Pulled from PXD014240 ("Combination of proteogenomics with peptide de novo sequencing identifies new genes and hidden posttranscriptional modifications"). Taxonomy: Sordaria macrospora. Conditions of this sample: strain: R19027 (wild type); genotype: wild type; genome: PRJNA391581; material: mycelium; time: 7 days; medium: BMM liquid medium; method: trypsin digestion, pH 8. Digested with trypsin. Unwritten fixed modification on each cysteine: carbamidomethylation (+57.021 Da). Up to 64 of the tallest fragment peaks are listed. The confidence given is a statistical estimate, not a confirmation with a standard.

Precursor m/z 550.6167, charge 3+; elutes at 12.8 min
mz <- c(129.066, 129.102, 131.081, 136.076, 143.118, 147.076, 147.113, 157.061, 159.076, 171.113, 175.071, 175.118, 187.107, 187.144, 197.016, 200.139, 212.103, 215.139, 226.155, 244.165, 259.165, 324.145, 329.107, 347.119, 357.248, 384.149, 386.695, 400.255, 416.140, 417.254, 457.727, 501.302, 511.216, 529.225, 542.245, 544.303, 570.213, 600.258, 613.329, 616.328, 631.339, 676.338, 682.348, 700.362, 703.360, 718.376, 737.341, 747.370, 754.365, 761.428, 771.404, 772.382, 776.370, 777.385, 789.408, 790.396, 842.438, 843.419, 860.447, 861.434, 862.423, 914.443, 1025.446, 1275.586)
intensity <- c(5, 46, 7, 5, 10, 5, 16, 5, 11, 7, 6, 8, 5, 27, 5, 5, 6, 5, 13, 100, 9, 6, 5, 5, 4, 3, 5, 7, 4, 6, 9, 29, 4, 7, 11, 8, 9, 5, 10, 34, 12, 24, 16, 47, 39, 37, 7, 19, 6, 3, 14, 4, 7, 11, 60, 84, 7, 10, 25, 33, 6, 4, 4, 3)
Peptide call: KSALSGSSAASSDGSIPK [confident, 99%]
Modifications: none; Molecular formula: C67H116N20O28; Monoisotopic mass: 1648.8268 Da; Share of listed intensity explained: 74%; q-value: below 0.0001; Protein's organism: Sordaria macrospora; Order taken from the database: K1-A3, S5-G6, G14-S15
Peak annotations: 244.165: y2; 790.396: y8; 789.408: b9; 700.362: b8-H2O; 129.102: y1-H2O; 703.360: y7; 718.376: b8; 616.328: y6; 861.434: y9; 501.302: y5; 860.447: b10; 682.348: y15^2+; 147.113: y1; 771.404: b9-H2O; 226.155: y2-H2O; 631.339: b7; 159.076: int SA; 613.329: b7-H2O; 843.419: b10-NH3; 457.727: y10-H2O^2+; 544.303: b6; 131.081: int SA-CO; 400.255: b4; 842.438: b10-H2O; 175.071: int SS; 347.119: int SSDG; 147.076: int SS-CO; 157.061: int SS-H2O; 386.695: b9-NH3^2+; 357.248: y3; 772.382: b9-NH3; 1275.586: b15-H2O